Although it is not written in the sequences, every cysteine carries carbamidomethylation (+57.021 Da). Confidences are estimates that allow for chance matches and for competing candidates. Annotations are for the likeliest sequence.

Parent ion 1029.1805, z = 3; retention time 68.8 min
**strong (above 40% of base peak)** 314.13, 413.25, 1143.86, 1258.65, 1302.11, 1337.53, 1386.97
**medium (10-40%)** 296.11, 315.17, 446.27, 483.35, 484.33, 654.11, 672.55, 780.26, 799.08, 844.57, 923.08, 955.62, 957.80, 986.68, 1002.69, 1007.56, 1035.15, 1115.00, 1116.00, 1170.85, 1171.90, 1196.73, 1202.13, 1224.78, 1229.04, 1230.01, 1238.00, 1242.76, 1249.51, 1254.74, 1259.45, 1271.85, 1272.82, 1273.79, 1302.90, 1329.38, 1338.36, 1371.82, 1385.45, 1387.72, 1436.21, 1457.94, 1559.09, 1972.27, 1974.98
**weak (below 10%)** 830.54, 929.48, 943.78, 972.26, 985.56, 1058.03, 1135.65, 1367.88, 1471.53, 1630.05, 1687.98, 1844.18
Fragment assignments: 446.27 -> y4, 1007.56 -> y8, 1170.85 -> y9, 1271.85 -> y10, 1457.94 -> y12, 1559.09 -> y13, 780.26 -> y13²⁺, 1687.98 -> y14, 1844.18 -> y16, 1972.27 -> y17, 986.68 -> y17²⁺, 1115.00 -> y19²⁺, 1143.86 -> y20²⁺, 1230.01 -> y22²⁺, 1302.11 -> y24²⁺, 1337.53 -> y25²⁺, 1386.97 -> y26²⁺, 1436.21 -> y27²⁺, 314.13 -> b3, 413.25 -> b4, 484.33 -> b5, 985.56 -> b11, 1242.76 -> b13, 1385.45 -> b26²⁺, 1254.74 -> y10-NH3, 296.11 -> b3-H2O, 1224.78 -> b13-H2O, 844.57 -> y7 or y14²⁺, 1171.90 -> y9 M+1, 1272.82 -> y10 M+1
Ranked matches:
  (ac)-ATVVASGGDGKEQGVETSVTYYRLEEVAK (prob. 99%)
Modified residues: acetylation on the N-terminus
Theoretical neutral mass: 3084.5251 Da
Mass error: -1.8 ppm
Share of listed intensity explained: 63%
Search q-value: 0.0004
Residues whose order the peaks leave open: A1-T2, S6-G7, G8-D9, G14-V15, S18-V19, Y22-E25, V27-K29

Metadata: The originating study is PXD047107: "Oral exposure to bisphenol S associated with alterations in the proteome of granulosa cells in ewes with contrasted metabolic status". Origin (species): Ovis aries. Conditions of this sample: strain: Ile-de-France; material: granulosa cells from preovulatory follicles; fraction: gel band 4. The peptides come from proteins digested with trypsin. The instrument used was LTQ Orbitrap Velos. Low-resolution MS/MS; allow 0.5 m/z on fragment masses.